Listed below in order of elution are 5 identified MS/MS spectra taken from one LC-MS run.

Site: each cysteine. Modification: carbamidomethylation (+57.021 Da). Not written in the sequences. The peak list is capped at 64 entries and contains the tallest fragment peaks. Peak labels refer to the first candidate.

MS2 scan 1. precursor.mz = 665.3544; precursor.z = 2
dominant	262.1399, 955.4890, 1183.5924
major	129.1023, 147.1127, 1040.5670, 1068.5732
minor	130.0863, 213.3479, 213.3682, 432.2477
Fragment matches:
m/z 147.1127: y1
m/z 262.1399: y2
m/z 432.2477: y4
m/z 955.4890: b9
m/z 1068.5732: b10
m/z 1183.5924: b11
m/z 129.1023: y1-18
m/z 130.0863: y1-17
Top candidate: VRLEAEAEGLDK
How sure: probable, 90%
Monoisotopic mass: 1328.6936 Da
Precursor mass error: +0.5 ppm

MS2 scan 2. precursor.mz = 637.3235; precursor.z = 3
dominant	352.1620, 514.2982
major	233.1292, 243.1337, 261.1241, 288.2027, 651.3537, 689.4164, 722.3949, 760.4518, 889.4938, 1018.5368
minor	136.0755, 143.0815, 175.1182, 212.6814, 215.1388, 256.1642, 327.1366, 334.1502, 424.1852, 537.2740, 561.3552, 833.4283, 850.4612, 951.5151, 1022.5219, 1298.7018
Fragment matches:
m/z 175.1182: y1
m/z 288.2027: y2
m/z 514.2982: y4
m/z 651.3537: y5
m/z 722.3949: y6
m/z 850.4612: y7
m/z 951.5151: y8
m/z 1022.5219: y9
m/z 1298.7018: y11
m/z 352.1620: b3
m/z 833.4283: y7-17
m/z 334.1502: b3-18
m/z 215.1388: internal-EL-28
m/z 233.1292: internal-PY-28
m/z 243.1337: internal-EL
m/z 261.1241: internal-PY
m/z 327.1366: internal-YY
m/z 424.1852: internal-PYY
m/z 537.2740: internal-PYYI
m/z 136.0755: immonium Y
Top candidate: DVHPYYIATQAHPELR
How sure: confident, 99%
Monoisotopic mass: 1908.9482 Da
Precursor mass error: +0.2 ppm

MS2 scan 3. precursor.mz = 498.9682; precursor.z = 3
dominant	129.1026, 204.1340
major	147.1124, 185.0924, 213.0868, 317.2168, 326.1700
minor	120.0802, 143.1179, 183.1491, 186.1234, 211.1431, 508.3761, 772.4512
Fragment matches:
m/z 147.1124: y1
m/z 204.1340: y2
m/z 317.2168: y3
m/z 772.4512: y7
m/z 213.0868: b2
m/z 326.1700: b3
m/z 129.1026: y1-18
m/z 186.1234: y2-18
m/z 185.0924: a2
m/z 183.1491: internal-PL-28
m/z 211.1431: internal-PL
Top candidate: DPLVGLKENVIIGK
How sure: probable, 90%
Monoisotopic mass: 1493.8817 Da
Precursor mass error: +0.7 ppm

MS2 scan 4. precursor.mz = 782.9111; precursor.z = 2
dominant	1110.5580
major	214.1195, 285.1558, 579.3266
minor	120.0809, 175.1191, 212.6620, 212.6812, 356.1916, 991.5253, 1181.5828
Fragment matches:
m/z 175.1191: y1
m/z 579.3266: y5
m/z 1110.5580: y10
m/z 214.1195: b2
m/z 285.1558: b3
m/z 356.1916: internal-NAVA
m/z 120.0809: immonium F
Top candidate: VNAVAPGYVDTGVFR
How sure: probable, 90%
Monoisotopic mass: 1563.8045 Da
Precursor mass error: +2.0 ppm

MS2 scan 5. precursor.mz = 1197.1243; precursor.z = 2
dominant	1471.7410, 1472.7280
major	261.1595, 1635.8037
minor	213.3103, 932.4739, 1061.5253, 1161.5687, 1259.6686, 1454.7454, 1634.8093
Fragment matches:
m/z 932.4739: y11
m/z 1061.5253: y12
m/z 1259.6686: y14
m/z 1471.7410: y16
m/z 1634.8093: y17
m/z 261.1595: b2
m/z 1635.8037: y17 iso1
Top candidate: FLVQGTLYPDVVESGGGAGTANIK
How sure: probable, 90%
Monoisotopic mass: 2392.2274 Da
Precursor mass error: +2.8 ppm

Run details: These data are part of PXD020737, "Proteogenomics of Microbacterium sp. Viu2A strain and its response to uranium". The sample originates from Microbacterium sp. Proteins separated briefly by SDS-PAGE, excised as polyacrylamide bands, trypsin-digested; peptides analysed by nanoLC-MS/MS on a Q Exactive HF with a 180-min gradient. Sample conditions: strain: Viu2A. The digest was prepared with trypsin. Source instrument: Q Exactive HF.